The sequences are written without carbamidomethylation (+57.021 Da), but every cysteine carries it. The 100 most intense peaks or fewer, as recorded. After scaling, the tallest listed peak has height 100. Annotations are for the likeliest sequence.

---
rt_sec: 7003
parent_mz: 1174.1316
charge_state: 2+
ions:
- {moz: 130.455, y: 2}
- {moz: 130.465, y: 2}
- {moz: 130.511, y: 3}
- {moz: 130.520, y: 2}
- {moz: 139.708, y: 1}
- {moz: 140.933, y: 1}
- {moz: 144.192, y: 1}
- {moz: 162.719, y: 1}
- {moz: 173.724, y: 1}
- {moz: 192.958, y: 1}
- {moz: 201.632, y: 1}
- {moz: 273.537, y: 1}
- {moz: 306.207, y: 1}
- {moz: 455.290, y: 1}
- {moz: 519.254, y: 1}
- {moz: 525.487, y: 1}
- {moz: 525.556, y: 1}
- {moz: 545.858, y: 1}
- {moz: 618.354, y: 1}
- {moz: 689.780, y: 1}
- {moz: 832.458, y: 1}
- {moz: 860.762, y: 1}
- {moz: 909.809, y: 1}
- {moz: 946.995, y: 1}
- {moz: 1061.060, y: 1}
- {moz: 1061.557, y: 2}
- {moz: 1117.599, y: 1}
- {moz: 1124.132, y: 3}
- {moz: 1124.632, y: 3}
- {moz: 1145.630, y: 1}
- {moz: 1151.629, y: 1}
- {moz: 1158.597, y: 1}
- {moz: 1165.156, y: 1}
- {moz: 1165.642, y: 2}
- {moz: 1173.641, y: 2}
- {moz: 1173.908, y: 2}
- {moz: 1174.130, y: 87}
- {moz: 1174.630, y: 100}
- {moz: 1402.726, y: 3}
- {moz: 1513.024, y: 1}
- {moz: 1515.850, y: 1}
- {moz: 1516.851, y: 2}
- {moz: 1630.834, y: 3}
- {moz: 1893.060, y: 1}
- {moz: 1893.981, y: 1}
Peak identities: 519.254 (y5) | 1402.726 (y14) | 1515.850 (y15) | 1630.834 (y16) | 946.995 (y18^2) | 1061.060 (y19^2) | 1117.599 (y20^2) | 455.290 (b3) | 618.354 (b4) | 832.458 (b6) | 1165.642 (prec-NH3^2) | 1174.130 (prec^2) | 1061.557 (y19^2+i) | 1174.630 (prec^2+i) | 1516.851 (y15+i)
Top hit: ILK(+100.02)YVDIGKNEGATLITGGER 0.90
Chemical formula: C103H171N27O35 | Calculated mass: 2346.2431 Da | Mass error: +2.4 ppm | Share of listed intensity explained: 86% | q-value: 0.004 | From protein: Potassium-activated aldehyde dehydrogenase, mitochondrial (ALD4, P46367) | Residues: 375-395 | Protein's organism: Saccharomyces cerevisiae | Residues whose order the peaks leave open: G8-I16, T17-R21

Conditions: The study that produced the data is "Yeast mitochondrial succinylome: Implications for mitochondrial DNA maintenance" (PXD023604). Organism(s): Saccharomyces cerevisiae. The study maps lysine succinylation of proteins in purified mitochondria of Saccharomyces cerevisiae. Mitoplasts from wild type and an LSC1 deletion strain (succinyl-CoA ligase subunit) were analysed in biological triplicates, with anti-succinyllysine enrichment and a protein background aliquot. Sample conditions: material: mitochondria (mitoplasts); genotype: wild type; extract: anti-succinyllysine enrichment. Digestion enzyme: trypsin. The peptide ions were fragmented by HCD; the mass spectrometer was LTQ Orbitrap Elite.